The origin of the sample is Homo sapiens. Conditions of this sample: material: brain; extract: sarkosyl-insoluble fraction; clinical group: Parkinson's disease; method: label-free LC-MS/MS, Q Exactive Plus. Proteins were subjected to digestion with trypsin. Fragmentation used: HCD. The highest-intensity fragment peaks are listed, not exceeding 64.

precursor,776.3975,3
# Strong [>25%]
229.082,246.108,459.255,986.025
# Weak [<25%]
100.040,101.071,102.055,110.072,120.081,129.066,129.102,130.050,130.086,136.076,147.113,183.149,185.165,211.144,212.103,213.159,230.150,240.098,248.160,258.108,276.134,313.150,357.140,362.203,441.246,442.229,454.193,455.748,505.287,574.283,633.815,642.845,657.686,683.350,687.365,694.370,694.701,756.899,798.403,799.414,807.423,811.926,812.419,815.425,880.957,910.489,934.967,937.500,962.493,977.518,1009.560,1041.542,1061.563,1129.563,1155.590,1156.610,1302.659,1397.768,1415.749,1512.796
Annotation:
  147.113 y1
  248.160 y2
  362.203 y3
  459.255 y4
  574.283 y5
  687.365 y6
  815.425 y7
  962.493 y8
  1061.563 y9
  807.423 y14(2+)
  880.957 y15(2+)
  937.500 y16(2+)
  986.025 y17(2+)
  657.686 y17(3+)
  100.040 b1
  229.082 b2
  357.140 b3
  454.193 b4
  1129.563 b10
  633.815 b11(2+)
  683.350 b12(2+)
  934.967 b16(2+)
  129.102 y1-18
  130.086 y1-17
  230.150 y2-18
  441.246 y4-18
  442.229 y4-17
  798.403 y7-17
  977.518 y17-17(2+)
  1041.542 y18-17(2+)
  183.149 int PI-28
  211.144 int PI
  212.103 int PN
  240.098 int EQ-18
  258.108 int EQ
  276.134 int FQ
  313.150 int PNT
  101.071 imm Q
  102.055 imm E
  110.072 imm H
  120.081 imm F
Top candidate: [Acetyl]-GEQPIFSTRAHVFQIDPNTK (confidence 0.98)
Chemical formula: C104H159N29O32
Theoretical neutral mass: 2326.1706 Da
Share of listed intensity explained: 76%
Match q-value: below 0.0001
Source protein: Homer protein homolog 1 (HOMER1, Q86YM7)
Residues: 2-21
Measured neutral mass: 2326.171 Da